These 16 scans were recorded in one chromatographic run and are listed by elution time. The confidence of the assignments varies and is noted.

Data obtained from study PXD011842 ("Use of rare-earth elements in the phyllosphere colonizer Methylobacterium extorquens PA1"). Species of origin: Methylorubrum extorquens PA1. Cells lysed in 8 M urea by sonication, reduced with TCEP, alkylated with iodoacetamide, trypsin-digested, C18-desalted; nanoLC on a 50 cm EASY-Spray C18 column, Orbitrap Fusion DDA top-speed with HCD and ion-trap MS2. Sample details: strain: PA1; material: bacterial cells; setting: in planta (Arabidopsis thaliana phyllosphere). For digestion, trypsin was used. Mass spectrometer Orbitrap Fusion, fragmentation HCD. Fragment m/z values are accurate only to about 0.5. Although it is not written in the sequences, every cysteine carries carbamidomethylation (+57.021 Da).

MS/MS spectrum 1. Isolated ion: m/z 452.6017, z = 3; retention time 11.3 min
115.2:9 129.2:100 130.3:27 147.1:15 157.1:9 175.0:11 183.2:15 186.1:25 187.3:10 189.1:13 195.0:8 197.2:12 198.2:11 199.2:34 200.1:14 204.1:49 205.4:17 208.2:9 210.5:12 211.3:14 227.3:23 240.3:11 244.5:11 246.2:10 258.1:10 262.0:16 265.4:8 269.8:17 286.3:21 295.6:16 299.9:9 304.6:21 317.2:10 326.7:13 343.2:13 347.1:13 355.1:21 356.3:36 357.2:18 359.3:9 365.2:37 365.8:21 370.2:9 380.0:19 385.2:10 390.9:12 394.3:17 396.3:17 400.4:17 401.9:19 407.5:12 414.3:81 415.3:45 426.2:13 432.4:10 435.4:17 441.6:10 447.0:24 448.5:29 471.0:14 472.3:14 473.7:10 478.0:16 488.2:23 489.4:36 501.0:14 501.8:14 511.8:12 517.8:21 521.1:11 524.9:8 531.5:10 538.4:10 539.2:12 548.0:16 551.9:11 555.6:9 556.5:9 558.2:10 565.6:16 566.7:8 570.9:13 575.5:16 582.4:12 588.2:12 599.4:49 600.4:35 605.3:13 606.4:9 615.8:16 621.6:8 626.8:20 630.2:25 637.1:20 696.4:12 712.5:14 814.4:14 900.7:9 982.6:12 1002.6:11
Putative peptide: no peptide assigned

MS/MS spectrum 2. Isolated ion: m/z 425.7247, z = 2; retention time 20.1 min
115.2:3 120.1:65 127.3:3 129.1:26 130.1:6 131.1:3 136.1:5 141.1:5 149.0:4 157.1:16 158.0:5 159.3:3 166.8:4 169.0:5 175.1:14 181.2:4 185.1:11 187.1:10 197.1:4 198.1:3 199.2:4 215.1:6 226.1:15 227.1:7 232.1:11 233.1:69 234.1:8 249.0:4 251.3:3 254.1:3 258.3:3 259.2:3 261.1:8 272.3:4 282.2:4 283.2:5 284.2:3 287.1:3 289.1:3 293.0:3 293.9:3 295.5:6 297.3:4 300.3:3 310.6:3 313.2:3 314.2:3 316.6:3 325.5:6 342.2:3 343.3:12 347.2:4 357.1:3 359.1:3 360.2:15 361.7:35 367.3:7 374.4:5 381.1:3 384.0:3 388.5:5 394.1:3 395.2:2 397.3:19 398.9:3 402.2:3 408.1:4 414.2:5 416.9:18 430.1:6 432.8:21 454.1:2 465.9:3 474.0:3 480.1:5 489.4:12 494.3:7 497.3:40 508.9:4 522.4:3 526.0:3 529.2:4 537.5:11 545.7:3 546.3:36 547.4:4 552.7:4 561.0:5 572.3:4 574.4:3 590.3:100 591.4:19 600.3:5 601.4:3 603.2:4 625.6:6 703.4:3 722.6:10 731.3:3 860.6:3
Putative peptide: FITEQGR
Probability correct: 0.90
Precursor error: +0.4 ppm | Backbone bonds with an ion: 6 of 6
Ions assigned: y5 590.3, a2 233.1, y5 13C 591.4, precursor-H2O++ 416.9, y1-H2O 157.1, y3 360.2, y1 175.1, y6-H2O++ or y3-NH3 343.3, y4 489.4, y2 232.1, b2 261.1, y2-NH3 215.1, y5-H2O 572.3, y3-H2O 342.2, y6 703.4

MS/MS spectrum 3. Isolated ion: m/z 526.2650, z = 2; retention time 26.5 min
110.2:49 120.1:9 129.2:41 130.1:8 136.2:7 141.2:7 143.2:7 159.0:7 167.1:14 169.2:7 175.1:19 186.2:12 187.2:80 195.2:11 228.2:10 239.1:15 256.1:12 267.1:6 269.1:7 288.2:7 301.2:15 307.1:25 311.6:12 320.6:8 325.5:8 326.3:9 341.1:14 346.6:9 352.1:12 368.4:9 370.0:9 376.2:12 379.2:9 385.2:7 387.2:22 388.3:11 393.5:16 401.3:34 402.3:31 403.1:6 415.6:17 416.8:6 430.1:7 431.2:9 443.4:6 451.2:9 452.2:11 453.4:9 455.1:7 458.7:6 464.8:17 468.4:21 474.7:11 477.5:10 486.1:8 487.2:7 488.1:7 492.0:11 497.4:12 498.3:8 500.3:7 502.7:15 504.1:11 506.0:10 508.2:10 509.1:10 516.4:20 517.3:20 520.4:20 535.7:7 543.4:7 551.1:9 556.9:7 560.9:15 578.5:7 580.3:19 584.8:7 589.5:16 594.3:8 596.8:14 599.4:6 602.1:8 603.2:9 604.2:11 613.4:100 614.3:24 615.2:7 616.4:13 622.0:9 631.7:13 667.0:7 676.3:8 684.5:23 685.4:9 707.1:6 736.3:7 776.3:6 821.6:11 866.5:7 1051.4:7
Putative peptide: no reliable match

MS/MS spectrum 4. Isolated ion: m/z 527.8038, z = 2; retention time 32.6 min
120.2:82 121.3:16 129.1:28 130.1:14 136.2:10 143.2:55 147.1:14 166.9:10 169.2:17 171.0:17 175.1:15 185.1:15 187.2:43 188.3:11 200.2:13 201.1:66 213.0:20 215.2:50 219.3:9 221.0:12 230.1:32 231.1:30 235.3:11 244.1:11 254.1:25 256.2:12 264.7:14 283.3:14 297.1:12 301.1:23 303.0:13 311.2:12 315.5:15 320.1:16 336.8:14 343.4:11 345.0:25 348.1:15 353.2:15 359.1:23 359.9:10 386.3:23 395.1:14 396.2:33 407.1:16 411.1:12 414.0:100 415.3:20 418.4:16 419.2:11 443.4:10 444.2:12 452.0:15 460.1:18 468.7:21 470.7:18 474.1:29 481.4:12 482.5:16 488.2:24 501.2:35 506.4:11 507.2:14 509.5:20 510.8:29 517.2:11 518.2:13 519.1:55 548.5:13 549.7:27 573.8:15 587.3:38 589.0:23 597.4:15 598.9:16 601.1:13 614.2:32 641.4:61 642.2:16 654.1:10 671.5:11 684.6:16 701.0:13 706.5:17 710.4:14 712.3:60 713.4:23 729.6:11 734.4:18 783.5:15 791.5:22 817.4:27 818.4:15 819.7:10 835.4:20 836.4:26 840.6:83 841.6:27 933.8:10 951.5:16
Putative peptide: LTGAAIPQAGR
Probability correct: 0.85
Precursor error: -0.0 ppm | Backbone bonds with an ion: 6 of 10
Ions assigned: y9 840.6, y6 641.4, y7 712.3, precursor-H2O++ 519.1, b2 215.2, a2 187.2, b5-H2O 396.2, y9 13C 841.6, b3-H2O 254.1, y7 13C 713.4, b8-H2O 734.4, y6 13C 642.2, y1 175.1, y8 783.5, y3 303.0, b4 343.4, a3 244.1

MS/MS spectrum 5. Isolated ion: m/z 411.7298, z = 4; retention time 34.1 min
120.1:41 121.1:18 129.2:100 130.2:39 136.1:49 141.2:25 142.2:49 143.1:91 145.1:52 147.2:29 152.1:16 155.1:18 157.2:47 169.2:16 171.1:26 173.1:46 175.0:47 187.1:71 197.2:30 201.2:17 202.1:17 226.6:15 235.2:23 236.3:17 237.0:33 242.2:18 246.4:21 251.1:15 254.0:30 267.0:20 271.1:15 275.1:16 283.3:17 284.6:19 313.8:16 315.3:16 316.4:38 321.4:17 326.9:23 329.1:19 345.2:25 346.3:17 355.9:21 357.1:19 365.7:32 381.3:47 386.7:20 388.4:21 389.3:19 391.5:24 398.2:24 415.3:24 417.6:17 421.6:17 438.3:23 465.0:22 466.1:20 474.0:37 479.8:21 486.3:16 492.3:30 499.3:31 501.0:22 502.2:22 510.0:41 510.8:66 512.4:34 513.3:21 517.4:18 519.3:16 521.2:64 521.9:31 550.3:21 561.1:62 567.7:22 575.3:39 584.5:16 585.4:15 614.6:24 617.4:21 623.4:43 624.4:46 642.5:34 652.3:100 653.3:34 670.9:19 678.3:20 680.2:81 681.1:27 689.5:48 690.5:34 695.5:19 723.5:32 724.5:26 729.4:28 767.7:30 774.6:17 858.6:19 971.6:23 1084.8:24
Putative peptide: GLGEEAGTVEAKTLIR
Probability correct: 0.40
Ions assigned: a2 143.1, y1-H2O 157.2, y1 175.0, y14+++ 492.3, b2 171.1, y4 502.2, y2-NH3 271.1

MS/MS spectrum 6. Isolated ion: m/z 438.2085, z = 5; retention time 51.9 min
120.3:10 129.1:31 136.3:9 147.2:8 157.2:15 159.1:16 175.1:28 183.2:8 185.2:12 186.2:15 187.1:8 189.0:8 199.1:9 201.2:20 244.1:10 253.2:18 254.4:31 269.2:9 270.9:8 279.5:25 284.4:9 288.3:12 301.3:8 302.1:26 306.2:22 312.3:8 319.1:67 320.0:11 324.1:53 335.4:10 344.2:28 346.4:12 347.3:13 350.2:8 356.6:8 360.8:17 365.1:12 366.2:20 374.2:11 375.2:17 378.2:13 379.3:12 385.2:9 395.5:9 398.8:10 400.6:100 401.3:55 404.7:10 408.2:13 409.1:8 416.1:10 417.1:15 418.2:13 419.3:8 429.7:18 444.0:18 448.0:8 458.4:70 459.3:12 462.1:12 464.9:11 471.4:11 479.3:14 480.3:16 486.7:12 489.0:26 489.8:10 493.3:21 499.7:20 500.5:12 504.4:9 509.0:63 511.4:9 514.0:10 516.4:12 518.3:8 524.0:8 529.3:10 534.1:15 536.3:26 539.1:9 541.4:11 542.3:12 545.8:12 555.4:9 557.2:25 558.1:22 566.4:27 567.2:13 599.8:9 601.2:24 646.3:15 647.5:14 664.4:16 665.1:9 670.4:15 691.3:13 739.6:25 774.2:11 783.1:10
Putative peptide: unidentified

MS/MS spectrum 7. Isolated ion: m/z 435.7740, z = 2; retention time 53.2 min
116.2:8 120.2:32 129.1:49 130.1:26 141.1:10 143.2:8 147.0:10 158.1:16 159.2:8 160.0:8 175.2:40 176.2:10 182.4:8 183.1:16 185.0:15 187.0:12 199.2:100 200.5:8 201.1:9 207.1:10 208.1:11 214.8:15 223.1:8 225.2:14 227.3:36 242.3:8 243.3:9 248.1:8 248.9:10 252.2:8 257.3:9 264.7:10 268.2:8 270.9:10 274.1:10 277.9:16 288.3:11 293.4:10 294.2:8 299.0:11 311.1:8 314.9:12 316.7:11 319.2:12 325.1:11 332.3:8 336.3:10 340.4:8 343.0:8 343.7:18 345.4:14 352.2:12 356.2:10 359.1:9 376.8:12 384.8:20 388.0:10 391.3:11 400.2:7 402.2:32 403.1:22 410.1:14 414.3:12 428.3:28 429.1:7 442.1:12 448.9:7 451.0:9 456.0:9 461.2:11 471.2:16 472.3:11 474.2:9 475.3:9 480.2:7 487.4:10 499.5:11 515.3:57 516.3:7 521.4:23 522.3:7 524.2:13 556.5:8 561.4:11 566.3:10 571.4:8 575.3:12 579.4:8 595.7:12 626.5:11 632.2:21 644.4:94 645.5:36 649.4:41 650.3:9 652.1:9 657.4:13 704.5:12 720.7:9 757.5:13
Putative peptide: LIELGGIR
Probability correct: 0.99
Precursor error: -0.0 ppm | Backbone bonds with an ion: 7 of 7
Ions assigned: a2 199.2, y6 644.4, y5 515.3, y1 175.2, b2 227.3, y6 13C 645.5, y4 402.2, y1-NH3 158.1, y3 345.4, y7 757.5, y2 288.3, b3 356.2, y5 13C 516.3

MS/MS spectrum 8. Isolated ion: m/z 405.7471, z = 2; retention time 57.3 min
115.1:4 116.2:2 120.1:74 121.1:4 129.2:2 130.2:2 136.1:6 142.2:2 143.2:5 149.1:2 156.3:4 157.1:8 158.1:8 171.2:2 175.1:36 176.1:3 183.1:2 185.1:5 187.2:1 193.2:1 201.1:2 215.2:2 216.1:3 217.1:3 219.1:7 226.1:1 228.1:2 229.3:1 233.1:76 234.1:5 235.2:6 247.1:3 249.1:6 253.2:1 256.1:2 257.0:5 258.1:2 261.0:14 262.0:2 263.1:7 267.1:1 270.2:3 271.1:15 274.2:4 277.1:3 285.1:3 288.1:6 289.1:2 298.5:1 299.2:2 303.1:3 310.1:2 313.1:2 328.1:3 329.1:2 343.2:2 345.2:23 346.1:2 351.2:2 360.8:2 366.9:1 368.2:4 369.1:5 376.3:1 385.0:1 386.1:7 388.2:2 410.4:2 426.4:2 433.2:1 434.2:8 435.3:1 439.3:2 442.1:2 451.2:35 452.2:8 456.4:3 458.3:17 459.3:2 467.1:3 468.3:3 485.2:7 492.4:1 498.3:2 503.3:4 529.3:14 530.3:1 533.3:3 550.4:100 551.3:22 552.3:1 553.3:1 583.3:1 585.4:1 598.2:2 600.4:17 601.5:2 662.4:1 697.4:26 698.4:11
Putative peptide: none found

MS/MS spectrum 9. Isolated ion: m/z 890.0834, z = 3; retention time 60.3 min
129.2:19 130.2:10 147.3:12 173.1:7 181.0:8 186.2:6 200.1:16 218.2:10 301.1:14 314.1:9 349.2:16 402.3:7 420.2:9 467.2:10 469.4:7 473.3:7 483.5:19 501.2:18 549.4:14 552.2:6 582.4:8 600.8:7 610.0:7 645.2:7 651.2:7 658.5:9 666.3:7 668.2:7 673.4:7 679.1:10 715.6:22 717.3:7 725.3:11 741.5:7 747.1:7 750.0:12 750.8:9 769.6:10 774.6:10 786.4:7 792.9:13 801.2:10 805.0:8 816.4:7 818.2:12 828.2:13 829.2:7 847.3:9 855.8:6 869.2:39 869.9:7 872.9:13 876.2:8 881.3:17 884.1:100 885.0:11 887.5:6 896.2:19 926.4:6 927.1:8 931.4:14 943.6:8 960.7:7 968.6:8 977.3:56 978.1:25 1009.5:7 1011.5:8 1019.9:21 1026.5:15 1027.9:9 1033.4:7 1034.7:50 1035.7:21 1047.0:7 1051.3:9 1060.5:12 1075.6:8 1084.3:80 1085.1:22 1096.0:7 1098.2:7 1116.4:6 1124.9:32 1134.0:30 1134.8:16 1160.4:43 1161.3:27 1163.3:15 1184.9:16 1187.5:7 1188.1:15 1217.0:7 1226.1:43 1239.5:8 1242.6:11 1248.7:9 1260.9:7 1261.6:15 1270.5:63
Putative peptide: not identified

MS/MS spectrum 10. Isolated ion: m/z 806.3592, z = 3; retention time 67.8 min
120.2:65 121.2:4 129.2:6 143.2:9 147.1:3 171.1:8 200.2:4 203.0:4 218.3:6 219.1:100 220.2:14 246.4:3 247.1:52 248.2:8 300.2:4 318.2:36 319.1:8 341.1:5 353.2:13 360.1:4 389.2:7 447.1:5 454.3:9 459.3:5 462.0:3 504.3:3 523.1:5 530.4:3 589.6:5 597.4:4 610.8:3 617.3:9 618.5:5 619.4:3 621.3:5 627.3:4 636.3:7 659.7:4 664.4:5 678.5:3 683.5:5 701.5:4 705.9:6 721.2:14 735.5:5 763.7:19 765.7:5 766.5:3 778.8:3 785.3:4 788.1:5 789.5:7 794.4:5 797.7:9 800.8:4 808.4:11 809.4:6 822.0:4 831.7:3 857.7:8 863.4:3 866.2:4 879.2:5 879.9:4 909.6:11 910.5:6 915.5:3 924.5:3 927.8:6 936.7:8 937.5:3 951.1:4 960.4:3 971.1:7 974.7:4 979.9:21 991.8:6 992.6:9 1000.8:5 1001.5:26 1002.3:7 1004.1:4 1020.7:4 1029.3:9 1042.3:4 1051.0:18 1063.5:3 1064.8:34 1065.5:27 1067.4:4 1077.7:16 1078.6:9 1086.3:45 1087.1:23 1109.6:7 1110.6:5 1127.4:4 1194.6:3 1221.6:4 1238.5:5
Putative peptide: unidentified

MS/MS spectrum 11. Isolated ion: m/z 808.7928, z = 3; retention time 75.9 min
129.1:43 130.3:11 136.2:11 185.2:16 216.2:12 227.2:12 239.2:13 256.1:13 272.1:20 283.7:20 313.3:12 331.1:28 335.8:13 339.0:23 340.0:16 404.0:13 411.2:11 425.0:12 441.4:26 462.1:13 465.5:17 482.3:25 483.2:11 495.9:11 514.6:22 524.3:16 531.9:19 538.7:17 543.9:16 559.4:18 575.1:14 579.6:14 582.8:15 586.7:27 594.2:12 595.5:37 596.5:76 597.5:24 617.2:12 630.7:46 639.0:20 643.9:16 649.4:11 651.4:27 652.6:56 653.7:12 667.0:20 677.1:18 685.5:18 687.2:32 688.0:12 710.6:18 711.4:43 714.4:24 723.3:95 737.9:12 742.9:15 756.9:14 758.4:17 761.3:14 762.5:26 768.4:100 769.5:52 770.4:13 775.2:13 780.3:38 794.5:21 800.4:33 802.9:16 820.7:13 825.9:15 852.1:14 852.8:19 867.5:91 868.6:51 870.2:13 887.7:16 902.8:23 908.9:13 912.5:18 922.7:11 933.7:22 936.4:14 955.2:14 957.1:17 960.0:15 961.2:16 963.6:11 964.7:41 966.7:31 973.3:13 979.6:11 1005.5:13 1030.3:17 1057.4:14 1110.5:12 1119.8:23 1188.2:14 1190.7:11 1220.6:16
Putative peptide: no peptide assigned

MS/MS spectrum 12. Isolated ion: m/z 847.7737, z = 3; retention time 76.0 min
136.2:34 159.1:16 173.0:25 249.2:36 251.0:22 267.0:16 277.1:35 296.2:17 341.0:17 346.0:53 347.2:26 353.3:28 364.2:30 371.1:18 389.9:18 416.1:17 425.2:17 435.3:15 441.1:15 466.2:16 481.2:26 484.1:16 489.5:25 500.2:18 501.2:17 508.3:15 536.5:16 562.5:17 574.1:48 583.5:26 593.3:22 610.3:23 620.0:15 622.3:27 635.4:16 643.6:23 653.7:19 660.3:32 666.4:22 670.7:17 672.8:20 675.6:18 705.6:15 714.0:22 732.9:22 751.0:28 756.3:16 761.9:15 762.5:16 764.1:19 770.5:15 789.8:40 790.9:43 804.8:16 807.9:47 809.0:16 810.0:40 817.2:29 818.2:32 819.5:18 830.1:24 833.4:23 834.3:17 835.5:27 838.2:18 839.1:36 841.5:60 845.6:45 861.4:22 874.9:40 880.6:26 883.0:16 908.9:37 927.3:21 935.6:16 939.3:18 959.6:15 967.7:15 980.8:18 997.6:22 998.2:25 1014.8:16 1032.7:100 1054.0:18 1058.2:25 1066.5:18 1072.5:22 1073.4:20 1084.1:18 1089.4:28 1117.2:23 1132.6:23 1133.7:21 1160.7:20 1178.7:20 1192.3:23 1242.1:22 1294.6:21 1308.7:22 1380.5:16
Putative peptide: no confident match

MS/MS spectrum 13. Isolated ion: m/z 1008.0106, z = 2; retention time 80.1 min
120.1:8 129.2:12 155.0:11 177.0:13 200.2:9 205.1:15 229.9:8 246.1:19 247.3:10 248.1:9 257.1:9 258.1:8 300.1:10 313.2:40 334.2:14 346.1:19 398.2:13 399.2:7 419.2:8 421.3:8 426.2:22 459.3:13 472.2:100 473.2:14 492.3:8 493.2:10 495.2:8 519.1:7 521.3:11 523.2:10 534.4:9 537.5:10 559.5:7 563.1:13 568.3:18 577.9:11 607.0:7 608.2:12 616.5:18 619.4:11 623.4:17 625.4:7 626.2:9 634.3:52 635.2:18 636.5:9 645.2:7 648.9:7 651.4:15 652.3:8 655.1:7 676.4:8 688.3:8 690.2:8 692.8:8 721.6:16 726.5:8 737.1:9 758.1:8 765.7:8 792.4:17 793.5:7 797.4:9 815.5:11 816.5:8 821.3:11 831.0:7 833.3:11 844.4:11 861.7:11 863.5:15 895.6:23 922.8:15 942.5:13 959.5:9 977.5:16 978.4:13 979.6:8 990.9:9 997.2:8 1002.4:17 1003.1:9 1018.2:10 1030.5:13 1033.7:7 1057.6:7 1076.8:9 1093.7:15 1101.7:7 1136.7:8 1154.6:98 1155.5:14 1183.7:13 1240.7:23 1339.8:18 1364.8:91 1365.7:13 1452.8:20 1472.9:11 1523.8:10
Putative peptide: GPAPTNLPIPPYAFESDTK
Probability correct: 0.95
Precursor error: +0.9 ppm | Backbone bonds with an ion: 7 of 18
Ions assigned: y10 1154.6, y12 1364.8, y11++ or b7-NH3 634.3, y16++ 895.6, y3-NH3 346.1, a7 623.4, b7 651.4, y10 13C 1155.5, y12 13C 1365.7, y8-H2O 942.5, b6-NH3 521.3, b9-NH3 844.4, y10++ 577.9, b2 155.0, b9 861.7, y7 797.4, imm(F) 120.1, y6 726.5, b7 13C 652.3, y10-H2O 1136.7, y9 1057.6, y11-H2O++ 625.4

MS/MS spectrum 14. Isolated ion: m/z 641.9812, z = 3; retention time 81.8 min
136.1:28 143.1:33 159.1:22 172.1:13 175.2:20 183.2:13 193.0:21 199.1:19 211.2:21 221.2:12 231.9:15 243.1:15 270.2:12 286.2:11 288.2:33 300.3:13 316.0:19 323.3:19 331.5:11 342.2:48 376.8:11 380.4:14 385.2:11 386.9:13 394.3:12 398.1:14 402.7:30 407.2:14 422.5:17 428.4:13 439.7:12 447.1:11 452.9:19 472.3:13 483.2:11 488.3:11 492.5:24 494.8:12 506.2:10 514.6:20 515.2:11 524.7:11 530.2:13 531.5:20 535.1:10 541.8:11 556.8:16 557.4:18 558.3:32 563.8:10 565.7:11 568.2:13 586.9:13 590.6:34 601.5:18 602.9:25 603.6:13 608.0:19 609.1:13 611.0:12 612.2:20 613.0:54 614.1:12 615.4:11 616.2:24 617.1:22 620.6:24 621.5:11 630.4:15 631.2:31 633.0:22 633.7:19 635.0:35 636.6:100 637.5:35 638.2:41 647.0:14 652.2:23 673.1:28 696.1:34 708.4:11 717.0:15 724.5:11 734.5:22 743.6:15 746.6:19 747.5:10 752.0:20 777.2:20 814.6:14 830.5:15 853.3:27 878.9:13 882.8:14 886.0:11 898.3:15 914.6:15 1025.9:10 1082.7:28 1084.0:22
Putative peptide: no peptide assigned

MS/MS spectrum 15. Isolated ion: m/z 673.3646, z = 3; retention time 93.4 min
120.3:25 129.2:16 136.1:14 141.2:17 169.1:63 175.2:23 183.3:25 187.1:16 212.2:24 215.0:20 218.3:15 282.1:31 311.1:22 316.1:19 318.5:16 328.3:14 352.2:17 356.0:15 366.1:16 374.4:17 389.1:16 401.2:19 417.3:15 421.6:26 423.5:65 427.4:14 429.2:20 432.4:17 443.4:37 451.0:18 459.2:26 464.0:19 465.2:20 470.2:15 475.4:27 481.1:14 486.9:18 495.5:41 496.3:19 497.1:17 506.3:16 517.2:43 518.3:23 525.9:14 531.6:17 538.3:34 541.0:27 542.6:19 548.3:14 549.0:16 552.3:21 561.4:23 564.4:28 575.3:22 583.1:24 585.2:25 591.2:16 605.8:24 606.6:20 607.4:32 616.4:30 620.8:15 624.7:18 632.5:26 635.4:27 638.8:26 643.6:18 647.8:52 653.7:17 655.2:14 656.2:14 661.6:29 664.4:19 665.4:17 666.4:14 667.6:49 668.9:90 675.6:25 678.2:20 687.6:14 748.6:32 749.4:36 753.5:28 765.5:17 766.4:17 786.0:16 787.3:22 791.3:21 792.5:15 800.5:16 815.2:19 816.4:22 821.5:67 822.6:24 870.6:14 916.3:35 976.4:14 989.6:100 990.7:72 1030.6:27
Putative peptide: no peptide assigned

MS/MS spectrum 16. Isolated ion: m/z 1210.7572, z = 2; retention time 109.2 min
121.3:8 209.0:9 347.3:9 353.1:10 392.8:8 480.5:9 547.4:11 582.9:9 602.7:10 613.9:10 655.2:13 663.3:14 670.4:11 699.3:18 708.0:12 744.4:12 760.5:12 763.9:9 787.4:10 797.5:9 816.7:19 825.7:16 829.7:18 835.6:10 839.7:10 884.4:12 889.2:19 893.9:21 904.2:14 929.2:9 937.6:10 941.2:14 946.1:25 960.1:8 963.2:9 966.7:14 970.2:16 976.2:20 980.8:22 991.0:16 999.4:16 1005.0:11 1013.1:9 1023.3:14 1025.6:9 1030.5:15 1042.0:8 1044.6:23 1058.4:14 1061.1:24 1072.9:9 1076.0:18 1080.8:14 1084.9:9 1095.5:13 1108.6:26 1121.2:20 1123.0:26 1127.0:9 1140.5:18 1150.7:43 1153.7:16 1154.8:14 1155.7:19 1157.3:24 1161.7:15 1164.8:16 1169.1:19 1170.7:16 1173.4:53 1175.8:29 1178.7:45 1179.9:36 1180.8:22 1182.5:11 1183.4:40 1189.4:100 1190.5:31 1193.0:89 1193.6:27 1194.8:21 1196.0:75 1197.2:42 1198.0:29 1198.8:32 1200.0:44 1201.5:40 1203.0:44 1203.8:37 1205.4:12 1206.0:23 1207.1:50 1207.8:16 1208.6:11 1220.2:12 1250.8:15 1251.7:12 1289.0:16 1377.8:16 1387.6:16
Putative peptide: unidentified